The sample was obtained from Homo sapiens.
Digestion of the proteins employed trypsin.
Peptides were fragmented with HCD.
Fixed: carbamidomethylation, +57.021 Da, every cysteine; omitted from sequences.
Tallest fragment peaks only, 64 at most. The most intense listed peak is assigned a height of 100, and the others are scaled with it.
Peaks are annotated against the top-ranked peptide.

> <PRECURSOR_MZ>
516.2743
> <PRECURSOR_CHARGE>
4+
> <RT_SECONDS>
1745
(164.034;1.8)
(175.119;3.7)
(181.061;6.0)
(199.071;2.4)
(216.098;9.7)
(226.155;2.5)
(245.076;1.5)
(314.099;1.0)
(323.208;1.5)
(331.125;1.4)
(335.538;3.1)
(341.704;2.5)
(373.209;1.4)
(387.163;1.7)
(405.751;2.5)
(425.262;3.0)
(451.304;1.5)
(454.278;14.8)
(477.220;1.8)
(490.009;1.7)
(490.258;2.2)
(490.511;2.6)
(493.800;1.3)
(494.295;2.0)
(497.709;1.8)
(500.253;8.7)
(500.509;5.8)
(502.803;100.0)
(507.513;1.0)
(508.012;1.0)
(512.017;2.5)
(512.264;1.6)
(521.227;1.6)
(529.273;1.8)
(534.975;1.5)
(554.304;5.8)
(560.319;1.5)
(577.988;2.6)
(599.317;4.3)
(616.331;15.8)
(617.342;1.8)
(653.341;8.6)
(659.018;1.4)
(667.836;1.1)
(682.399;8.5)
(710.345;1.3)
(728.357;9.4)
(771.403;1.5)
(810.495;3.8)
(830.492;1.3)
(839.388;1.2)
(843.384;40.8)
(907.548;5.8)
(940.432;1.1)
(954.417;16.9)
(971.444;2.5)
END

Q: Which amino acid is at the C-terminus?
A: That is arginine (R).

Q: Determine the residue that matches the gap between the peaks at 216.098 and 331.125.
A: The observed gap, 115.027, agrees with the residue mass of aspartate (D), 115.027.

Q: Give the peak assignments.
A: 175.119 y1, 199.071 b2-NH3, 216.098 b2, 226.155 internal PK, 245.076 internal DE, 314.099 b3-NH3, 323.208 internal PPK, 331.125 b3, 335.538 y8(3+), 341.704 y5(2+), 387.163 internal RDD, 405.751 y6(2+), 425.262 y3, 451.304 internal PPKK, 454.278 y7(2+), 493.800 y8-H2O(2+), 494.295 y8-NH3(2+), 502.803 y8(2+), 512.017 p-NH3(4+), 512.264 p-NH3(4+)+i, 521.227 b9-NH3(2+), 534.975 y13(3+), 554.304 y4, 560.319 y9(2+), 577.988 y14(3+), 616.331 y15(3+), 659.018 y16(3+), 682.399 y5, 810.495 y6, 907.548 y7

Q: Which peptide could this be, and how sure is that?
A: SQDEVLRDDPPKKEHLR 0.99

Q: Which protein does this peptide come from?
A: CWF19-like protein 2 (CWF19L2, Q2TBE0), residues 454 to 470.